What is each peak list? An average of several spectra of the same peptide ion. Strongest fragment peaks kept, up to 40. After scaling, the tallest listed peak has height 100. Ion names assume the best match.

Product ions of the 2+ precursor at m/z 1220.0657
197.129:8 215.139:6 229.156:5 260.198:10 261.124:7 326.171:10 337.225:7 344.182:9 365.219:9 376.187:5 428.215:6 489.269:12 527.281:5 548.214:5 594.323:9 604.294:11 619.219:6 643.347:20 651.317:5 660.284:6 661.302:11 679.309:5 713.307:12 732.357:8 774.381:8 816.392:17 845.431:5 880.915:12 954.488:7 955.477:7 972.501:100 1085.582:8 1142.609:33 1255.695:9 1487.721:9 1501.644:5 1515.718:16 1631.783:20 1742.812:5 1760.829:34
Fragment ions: 260.198: y2 +IK | 489.269: y4 +ND | 604.294: y5 +D | 972.501: y9 | 1085.582: y10 +L | 1142.609: y11 +G | 1255.695: y12 +I | 1760.829: y14 +PC[+305.0682] | 880.915: y14 2+ | 215.139: b2 +LT | 344.182: b3 +E | 679.309: b6 +MGF | 954.488: y9-H2O | 955.477: y9-NH3 | 1742.812: y14-H2O | 197.129: b2-H2O | 326.171: b3-H2O | 661.302: b6-H2O | 651.317: a6 | 619.219: internal PC[+305.0682]I
Likeliest peptide: LTEMGFPC[+305.0682]IGLPGTIDNDIK (99%)
Modified residues: glutathionylation on C8
Elemental formula: C104H167N25O36S3
Bond coverage: 10 of 19
Taxon: Escherichia coli
Order not fixed by the main ion series: L1-T2, M4-F6, P7-C8, P12-I15, N17-D18, I19-K20

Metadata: Source species: Escherichia coli. The peptide ions were fragmented by HCD.